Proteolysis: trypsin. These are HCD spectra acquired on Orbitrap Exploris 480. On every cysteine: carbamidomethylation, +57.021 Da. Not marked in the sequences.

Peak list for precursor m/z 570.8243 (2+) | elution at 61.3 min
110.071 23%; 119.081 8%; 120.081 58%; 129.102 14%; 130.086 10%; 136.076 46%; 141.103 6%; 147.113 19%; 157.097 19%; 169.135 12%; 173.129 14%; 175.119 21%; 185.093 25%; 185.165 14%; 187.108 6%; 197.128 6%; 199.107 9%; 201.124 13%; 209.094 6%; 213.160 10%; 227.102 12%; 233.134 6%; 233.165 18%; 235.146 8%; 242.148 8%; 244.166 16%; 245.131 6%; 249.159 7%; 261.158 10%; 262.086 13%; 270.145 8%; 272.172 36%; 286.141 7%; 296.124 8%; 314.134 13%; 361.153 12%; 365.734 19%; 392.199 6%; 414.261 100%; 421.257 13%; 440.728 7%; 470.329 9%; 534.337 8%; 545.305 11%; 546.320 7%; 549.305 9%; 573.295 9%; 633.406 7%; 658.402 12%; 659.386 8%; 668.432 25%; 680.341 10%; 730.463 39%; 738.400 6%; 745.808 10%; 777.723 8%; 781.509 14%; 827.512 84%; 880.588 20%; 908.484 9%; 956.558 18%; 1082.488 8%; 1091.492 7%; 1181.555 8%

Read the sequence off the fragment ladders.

For the precursor at m/z 570.8243 in charge state 2+, the neutral mass is 1139.634 Da.

y-ion ladder, read starting at the C-terminus, from H2O plus a proton (19.018):
y1 175.119: +156.101 = R
y3 421.257: +246.138 = a gap that could be F + V
y4 534.337: +113.080 = L/I
y5 633.406: +99.069 = V
y6 730.463: +97.057 = P
y7 827.512: +97.049 = P
y8 956.558: +129.046 = E
Spacing between the final y ion and MH+: 184.08 = a gap that could be P + S

From a start of one proton (1.007), the b ions read from the N-terminal end:
b2 185.093: +184.086 = a gap that could be P + S
b3 314.134: +129.041 = E

Partial sequence: [gap 184.086]EPPVL[gap 246.138]R. L is written for L/I.

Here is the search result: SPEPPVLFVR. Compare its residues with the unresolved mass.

SP weighs 184.085, for the gap of 184.086.
FV weighs 246.137, for the gap of 246.138.
The whole peptide comes to 1139.634 Da, against 1139.634 measured.

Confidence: secure
Annotation:
  120.081 immonium F
  157.097 a2
  169.135 internal-PV-CO
  175.119 y1
  185.093 b2
  185.165 internal-VL-CO
  197.128 internal-PV
  199.107 internal-PE-CO
  213.160 internal-VL
  227.102 internal-PE
  233.165 internal-LF-CO
  261.158 internal-LF
  286.141 a3
  296.124 b3-H2O
  314.134 b3
  365.734 y6^2+
  414.261 y7^2+
  421.257 y3
  534.337 y4
  633.406 y5
  730.463 y6
  827.512 y7
  956.558 y8